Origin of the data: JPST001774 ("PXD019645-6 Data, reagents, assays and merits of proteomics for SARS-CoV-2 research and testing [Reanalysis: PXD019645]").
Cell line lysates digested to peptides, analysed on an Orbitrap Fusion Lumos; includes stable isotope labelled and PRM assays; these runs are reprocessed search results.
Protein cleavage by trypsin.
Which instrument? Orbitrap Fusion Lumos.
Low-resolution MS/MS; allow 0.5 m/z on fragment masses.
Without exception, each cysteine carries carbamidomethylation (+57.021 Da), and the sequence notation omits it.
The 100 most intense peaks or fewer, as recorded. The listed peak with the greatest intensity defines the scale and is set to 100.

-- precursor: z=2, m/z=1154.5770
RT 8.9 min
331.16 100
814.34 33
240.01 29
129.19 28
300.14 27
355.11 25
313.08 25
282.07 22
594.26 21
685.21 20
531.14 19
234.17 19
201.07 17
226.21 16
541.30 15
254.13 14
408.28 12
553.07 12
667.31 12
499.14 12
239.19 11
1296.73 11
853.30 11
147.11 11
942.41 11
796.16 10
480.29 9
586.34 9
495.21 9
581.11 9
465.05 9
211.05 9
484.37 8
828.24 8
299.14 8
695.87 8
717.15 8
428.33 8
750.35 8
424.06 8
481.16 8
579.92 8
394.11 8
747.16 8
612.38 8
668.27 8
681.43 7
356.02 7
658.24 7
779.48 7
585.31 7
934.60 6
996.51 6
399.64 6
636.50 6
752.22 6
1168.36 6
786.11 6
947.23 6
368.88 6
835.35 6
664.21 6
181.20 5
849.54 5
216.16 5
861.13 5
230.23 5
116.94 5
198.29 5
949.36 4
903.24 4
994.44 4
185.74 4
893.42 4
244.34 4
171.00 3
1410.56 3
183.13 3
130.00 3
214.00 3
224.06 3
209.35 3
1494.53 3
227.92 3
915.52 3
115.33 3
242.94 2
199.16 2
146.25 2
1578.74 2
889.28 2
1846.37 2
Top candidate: EAVQKEEPTPQEPQWSLPSK (0.99)
Mods: none | Chemical formula: C102H158N26O35 | Share of listed intensity explained: 38% | Cleavages seen: 11 of 19 | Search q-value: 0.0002 | Order taken from the database: E1-A2, K5-E6, P8-T9, P10-E12, P13-W15, S16-L17
Fragment assignments:
m/z 147.11: y1 +K
m/z 234.17: y2 +S
m/z 331.16: y3 +P
m/z 531.14: y5 +SL
m/z 942.41: y8 +PQW
m/z 1296.73: y11 +PQE
m/z 201.07: b2 +EA
m/z 300.14: b3 +V
m/z 428.33: b4 +Q
m/z 685.21: b6 +KE
m/z 814.34: b7 +E
m/z 216.16: y2-H2O
m/z 313.08: y3-H2O
m/z 183.13: b2-H2O
m/z 282.07: b3-H2O
m/z 667.31: b6-H2O
m/z 893.42: b8-H2O
m/z 994.44: b9-H2O